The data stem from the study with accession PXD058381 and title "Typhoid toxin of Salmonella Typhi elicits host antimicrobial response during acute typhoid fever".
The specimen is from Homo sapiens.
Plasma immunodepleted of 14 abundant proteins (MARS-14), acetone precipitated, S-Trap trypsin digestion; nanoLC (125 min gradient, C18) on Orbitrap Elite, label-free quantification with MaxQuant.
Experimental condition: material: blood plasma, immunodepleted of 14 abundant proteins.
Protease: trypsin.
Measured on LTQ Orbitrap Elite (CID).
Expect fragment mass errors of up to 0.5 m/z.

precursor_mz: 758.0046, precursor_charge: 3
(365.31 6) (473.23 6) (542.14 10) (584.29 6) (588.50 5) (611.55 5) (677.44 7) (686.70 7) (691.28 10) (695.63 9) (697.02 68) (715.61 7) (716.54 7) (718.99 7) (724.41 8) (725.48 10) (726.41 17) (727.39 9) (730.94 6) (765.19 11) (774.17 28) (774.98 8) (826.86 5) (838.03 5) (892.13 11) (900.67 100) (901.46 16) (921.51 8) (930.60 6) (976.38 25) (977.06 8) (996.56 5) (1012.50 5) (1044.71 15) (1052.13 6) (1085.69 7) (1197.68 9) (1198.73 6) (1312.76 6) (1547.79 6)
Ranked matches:
* AIHC[Trioxidation]PRPHDFENGEYWPR (confidence 90%)
Molecular formula: C100H138N30O30S
Calculated monoisotopic mass: 2270.9916 Da
Mass error: +0.2 ppm
Explained intensity: 66%
Backbone bonds with an ion: 8 of 17
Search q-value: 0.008
Protein: Complement factor B (CFB, P00751)
Measured neutral mass: 2270.992 Da
Order taken from the database: A1-I2, P5-R6, F10-E11, N12-R18
Peak assignments: 900.67 (y14²⁺), 697.02 (y16³⁺), 774.17 (y12²⁺), 976.38 (y15²⁺), 726.41 (b6), 1044.71 (y16²⁺), 765.19 (y12-H2O²⁺), 725.48 (y11²⁺), 1197.68 (y9), 727.39 (b6 13C), 724.41 (b12-H2O²⁺), 921.51 (y7), 716.54 (y11-H2O²⁺), 1312.76 (y10), 473.23 (b4), 1198.73 (y9 13C)